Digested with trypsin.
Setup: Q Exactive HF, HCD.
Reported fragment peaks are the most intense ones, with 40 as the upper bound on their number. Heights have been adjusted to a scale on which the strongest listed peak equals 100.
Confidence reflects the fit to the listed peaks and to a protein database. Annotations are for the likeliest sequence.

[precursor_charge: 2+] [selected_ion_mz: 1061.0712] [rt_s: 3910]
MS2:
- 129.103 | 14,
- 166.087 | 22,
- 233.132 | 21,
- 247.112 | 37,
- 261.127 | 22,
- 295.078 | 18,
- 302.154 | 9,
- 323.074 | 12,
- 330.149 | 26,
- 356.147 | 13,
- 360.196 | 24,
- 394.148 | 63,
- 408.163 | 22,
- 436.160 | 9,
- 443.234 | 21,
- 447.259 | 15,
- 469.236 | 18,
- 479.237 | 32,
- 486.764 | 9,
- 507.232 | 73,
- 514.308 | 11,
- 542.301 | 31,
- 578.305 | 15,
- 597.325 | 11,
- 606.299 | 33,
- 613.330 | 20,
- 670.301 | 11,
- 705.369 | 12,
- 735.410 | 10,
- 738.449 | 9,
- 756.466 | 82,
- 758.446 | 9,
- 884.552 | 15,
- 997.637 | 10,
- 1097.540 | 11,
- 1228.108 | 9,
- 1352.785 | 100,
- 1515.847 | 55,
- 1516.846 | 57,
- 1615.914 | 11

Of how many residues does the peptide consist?
18 residues.

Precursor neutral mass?
With 1.00728 as the proton mass, (m/z − 1.00728) × 2 = 2120.128 Da.

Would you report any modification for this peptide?
Yes, it is modified: oxidation on M2 and oxidation on M3.

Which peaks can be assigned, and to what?
y4	447.26
y7 +PVL	756.47
y8 +K	884.55
y9 +L	997.64
y12 +PEE	1352.79
y13 +Y	1515.85
b2 +VM[+15.9949]	247.11
b3 +M[+15.9949]	394.15
b4 +L	507.23
b5 +V	606.30
y1-H2O	129.10
y7-H2O	738.45
b3-CH4SO	330.15
b4-CH4SO	443.23
b5-CH4SO	542.30
b6-CH4SO	705.37
a4	479.24
a5	578.31
int(M[+15.9949]L-CO)	233.13
int(M[+15.9949]L)	261.13
int(M[+15.9949]M[+15.9949])	295.08
int(PEE)	356.15
int(M[+15.9949]LV)	360.20
int(M[+15.9949]M[+15.9949]L)	408.16
int(PEELK)	597.33
y13+i	1516.85

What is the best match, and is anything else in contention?
#1 VM[+15.9949]M[+15.9949]LVYPEELKPVLTQAK (0.99)

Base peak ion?
m/z 1352.785 is y12: the last 12 residues (PEELKPVLTQAK), charge 1+.